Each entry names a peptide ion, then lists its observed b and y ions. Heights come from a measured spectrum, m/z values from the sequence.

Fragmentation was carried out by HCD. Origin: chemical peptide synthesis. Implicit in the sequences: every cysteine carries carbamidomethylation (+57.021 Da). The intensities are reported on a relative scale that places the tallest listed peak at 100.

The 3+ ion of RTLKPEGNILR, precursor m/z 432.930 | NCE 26
* m/z: 175.119 Int.: 15 = y1
* m/z: 250.171 Int.: 2 = b4^2
* m/z: 258.156 Int.: 4 = b2
* m/z: 288.203 Int.: 6 = y2
* m/z: 298.698 Int.: 18 = b5^2
* m/z: 363.219 Int.: 20 = b6^2
* m/z: 371.240 Int.: 24 = b3
* m/z: 391.730 Int.: 7 = b7^2
* m/z: 399.727 Int.: 100 = y7^2
* m/z: 401.287 Int.: 9 = y3
* m/z: 448.751 Int.: 2 = b8^2
* m/z: 463.775 Int.: 3 = y8^2
* m/z: 499.335 Int.: 74 = b4
* m/z: 505.293 Int.: 11 = b9^2
* m/z: 515.330 Int.: 11 = y4
* m/z: 561.835 Int.: 7 = b10^2
* m/z: 570.840 Int.: 3 = y10^2
* m/z: 572.352 Int.: 57 = y5
* m/z: 701.394 Int.: 29 = y6
* m/z: 798.447 Int.: 39 = y7

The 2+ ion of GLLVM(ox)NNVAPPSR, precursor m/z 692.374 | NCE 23
* m/z: 171.113 Int.: 2 = b2
* m/z: 175.119 Int.: 2 = y1
* m/z: 262.151 Int.: 1 = y2
* m/z: 284.197 Int.: 13 = b3
* m/z: 359.204 Int.: 5 = y3
* m/z: 383.265 Int.: 5 = b4
* m/z: 456.257 Int.: 100 = y4
* m/z: 501.245 Int.: 3 = y9^2
* m/z: 527.294 Int.: 24 = y5
* m/z: 530.301 Int.: 3 = b5
* m/z: 550.779 Int.: 8 = y10^2
* m/z: 607.322 Int.: 7 = y11^2
* m/z: 626.362 Int.: 5 = y6
* m/z: 644.344 Int.: 1 = b6
* m/z: 663.864 Int.: 1 = y12^2
* m/z: 740.405 Int.: 4 = y7
* m/z: 758.387 Int.: 3 = b7
* m/z: 854.448 Int.: 8 = y8
* m/z: 857.455 Int.: 5 = b8
* m/z: 928.492 Int.: 20 = b9
* m/z: 1001.483 Int.: 14 = y9
* m/z: 1025.545 Int.: 1 = b10
* m/z: 1100.552 Int.: 5 = y10
* m/z: 1209.630 Int.: 1 = b12
* m/z: 1213.636 Int.: 1 = y11

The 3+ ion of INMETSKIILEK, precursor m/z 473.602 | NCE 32
* m/z: 147.113 Int.: 100 = y1
* m/z: 228.134 Int.: 57 = b2
* m/z: 276.155 Int.: 44 = y2
* m/z: 372.255 Int.: 4 = y6^2
* m/z: 389.239 Int.: 42 = y3
* m/z: 415.771 Int.: 6 = y7^2
* m/z: 466.295 Int.: 34 = y8^2
* m/z: 502.324 Int.: 37 = y4
* m/z: 530.816 Int.: 28 = y9^2
* m/z: 596.336 Int.: 76 = y10^2
* m/z: 615.408 Int.: 25 = y5
* m/z: 653.358 Int.: 90 = y11^2
* m/z: 743.503 Int.: 11 = y6
* m/z: 804.392 Int.: 12 = b7
* m/z: 830.535 Int.: 28 = y7
* m/z: 917.476 Int.: 12 = b8
* m/z: 931.582 Int.: 49 = y8
* m/z: 1030.560 Int.: 4 = b9
* m/z: 1060.625 Int.: 46 = y9

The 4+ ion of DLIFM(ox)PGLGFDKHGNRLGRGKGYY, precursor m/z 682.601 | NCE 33
* m/z: 182.081 Int.: 16 = y1
* m/z: 229.118 Int.: 56 = b2
* m/z: 342.202 Int.: 19 = b3
* m/z: 345.145 Int.: 1 = y2
* m/z: 459.909 Int.: 3 = y12^3
* m/z: 489.271 Int.: 3 = b4
* m/z: 502.608 Int.: 2 = y13^3
* m/z: 587.282 Int.: 8 = y5
* m/z: 592.320 Int.: 4 = y10^2
* m/z: 608.980 Int.: 3 = y16^3
* m/z: 620.831 Int.: 5 = y11^2
* m/z: 646.675 Int.: 4 = y17^3
* m/z: 665.682 Int.: 14 = y18^3
* m/z: 689.360 Int.: 9 = y12^2
* m/z: 698.033 Int.: 100 = y19^3
* m/z: 747.044 Int.: 15 = y20^3
* m/z: 753.408 Int.: 30 = y13^2
* m/z: 796.067 Int.: 6 = y21^3
* m/z: 800.405 Int.: 2 = y7
* m/z: 810.921 Int.: 7 = y14^2
* m/z: 884.456 Int.: 5 = y15^2
* m/z: 912.966 Int.: 26 = y16^2
* m/z: 969.508 Int.: 8 = y17^2
* m/z: 998.019 Int.: 16 = y18^2
* m/z: 1046.545 Int.: 80 = y19^2
* m/z: 1120.063 Int.: 2 = y20^2

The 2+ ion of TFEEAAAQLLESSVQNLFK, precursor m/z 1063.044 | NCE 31
* m/z: 147.113 Int.: 30 = y1
* m/z: 249.123 Int.: 62 = b2
* m/z: 294.181 Int.: 33 = y2
* m/z: 378.166 Int.: 49 = b3
* m/z: 407.265 Int.: 25 = y3
* m/z: 507.209 Int.: 30 = b4
* m/z: 521.308 Int.: 42 = y4
* m/z: 578.246 Int.: 26 = b5
* m/z: 649.283 Int.: 25 = b6
* m/z: 649.367 Int.: 47 = y5
* m/z: 720.320 Int.: 29 = b7
* m/z: 748.435 Int.: 31 = y6
* m/z: 835.467 Int.: 35 = y7
* m/z: 848.378 Int.: 14 = b8
* m/z: 874.465 Int.: 12 = y16^2
* m/z: 922.499 Int.: 92 = y8
* m/z: 961.463 Int.: 19 = b9
* m/z: 1051.542 Int.: 72 = y9
* m/z: 1164.626 Int.: 100 = y10
* m/z: 1277.710 Int.: 63 = y11
* m/z: 1405.769 Int.: 42 = y12
* m/z: 1476.806 Int.: 51 = y13
* m/z: 1547.843 Int.: 43 = y14
* m/z: 1618.880 Int.: 15 = y15

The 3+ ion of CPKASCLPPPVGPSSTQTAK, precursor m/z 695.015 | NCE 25
* m/z: 147.113 Int.: 4 = y1
* m/z: 409.188 Int.: 6 = b7^2
* m/z: 410.214 Int.: 6 = y8^2
* m/z: 438.725 Int.: 3 = y9^2
* m/z: 457.715 Int.: 25 = b8^2
* m/z: 506.241 Int.: 12 = b9^2
* m/z: 536.785 Int.: 4 = y11^2
* m/z: 554.768 Int.: 4 = b10^2
* m/z: 585.312 Int.: 19 = y12^2
* m/z: 604.302 Int.: 6 = b11^2
* m/z: 632.812 Int.: 7 = b12^2
* m/z: 633.838 Int.: 100 = y13^2
* m/z: 690.380 Int.: 2 = y14^2
* m/z: 704.285 Int.: 5 = b6
* m/z: 817.370 Int.: 56 = b7
* m/z: 819.421 Int.: 16 = y8
* m/z: 876.442 Int.: 18 = y9
* m/z: 914.422 Int.: 5 = b8
* m/z: 975.511 Int.: 4 = y10
* m/z: 1072.563 Int.: 26 = y11
* m/z: 1169.616 Int.: 29 = y12
* m/z: 1264.618 Int.: 3 = b12
* m/z: 1266.669 Int.: 3 = y13